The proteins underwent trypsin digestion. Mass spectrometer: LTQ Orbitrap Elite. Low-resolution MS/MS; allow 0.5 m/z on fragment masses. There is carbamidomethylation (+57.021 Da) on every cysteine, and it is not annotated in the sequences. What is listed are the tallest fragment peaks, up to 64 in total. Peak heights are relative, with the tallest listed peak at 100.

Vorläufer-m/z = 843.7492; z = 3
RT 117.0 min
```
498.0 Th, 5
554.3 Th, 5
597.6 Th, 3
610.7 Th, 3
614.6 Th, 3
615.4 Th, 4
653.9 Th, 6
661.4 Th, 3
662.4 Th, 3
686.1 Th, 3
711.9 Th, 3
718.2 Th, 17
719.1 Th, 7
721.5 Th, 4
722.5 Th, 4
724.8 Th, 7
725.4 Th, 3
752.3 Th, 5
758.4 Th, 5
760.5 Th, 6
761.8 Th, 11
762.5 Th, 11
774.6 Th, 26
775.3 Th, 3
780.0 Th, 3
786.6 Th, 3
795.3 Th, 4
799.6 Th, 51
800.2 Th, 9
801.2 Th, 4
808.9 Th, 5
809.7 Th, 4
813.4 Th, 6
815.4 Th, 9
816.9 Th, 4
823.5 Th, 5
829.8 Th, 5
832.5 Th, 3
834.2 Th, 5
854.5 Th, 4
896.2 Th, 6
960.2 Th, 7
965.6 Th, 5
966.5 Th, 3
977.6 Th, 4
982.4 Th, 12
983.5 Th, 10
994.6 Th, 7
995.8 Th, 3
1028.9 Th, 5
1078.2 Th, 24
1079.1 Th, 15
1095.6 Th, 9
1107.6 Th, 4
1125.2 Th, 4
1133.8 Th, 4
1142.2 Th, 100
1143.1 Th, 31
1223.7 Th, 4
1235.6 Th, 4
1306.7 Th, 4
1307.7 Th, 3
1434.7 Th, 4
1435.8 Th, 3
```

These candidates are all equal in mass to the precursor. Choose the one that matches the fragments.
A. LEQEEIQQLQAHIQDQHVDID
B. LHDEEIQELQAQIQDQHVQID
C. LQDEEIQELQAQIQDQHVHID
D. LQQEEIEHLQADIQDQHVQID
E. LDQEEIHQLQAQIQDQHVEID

B - LHDEEIQELQAQIQDQHVQID. b and y ions matched to peaks: 4 for A, 21 for B, 2 for C, 12 for D and 5 for E.

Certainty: 0.99
Assigned peaks: 854.5 (y7); 982.4 (y8); 1095.6 (y9); 1223.7 (y10); 711.9 (y12²⁺); 994.6 (b8); 1107.6 (b9); 1235.6 (b10); 1306.7 (b11); 653.9 (b11²⁺); 1434.7 (b12); 718.2 (b12²⁺); 774.6 (b13²⁺); 960.2 (b16²⁺); 1078.2 (b18²⁺); 1142.2 (b19²⁺); 761.8 (b19³⁺); 799.6 (b20³⁺); 721.5 (y6-H2O); 995.8 (b8+i); 1307.7 (b11+i); 1435.8 (b12+i)